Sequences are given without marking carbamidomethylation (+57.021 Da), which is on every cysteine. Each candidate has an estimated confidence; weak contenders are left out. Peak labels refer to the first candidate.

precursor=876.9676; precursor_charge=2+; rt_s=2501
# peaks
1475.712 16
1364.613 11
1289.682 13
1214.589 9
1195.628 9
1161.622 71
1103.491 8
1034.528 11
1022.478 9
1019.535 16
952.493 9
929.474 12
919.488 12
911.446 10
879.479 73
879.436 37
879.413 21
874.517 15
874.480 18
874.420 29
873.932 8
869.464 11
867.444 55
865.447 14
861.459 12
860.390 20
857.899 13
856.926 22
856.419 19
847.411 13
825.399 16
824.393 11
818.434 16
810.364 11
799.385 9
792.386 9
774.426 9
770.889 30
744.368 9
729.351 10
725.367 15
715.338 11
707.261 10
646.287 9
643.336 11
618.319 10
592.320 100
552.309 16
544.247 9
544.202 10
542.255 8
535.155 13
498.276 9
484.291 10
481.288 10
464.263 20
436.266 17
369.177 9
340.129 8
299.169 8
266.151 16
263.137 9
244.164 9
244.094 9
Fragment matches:
| m/z | ion |
|---|---|
| 436.266 | a4 |
| 464.263 | b4 |
| 592.320 | b5 |
| 770.889 | y14^2+ |
| 1161.622 | y11 |
| 1289.682 | y12 |
Match: LVNHQPLSILSASMDK
Match probability: 60%
Alternatives: nothing close
Neutral mass: 1751.921 Da

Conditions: Organism(s): Arabidopsis thaliana. Sample conditions: extract: IgG bead affinity purification, in-gel tryptic digest. Digestion: trypsin. Data acquired on maXis.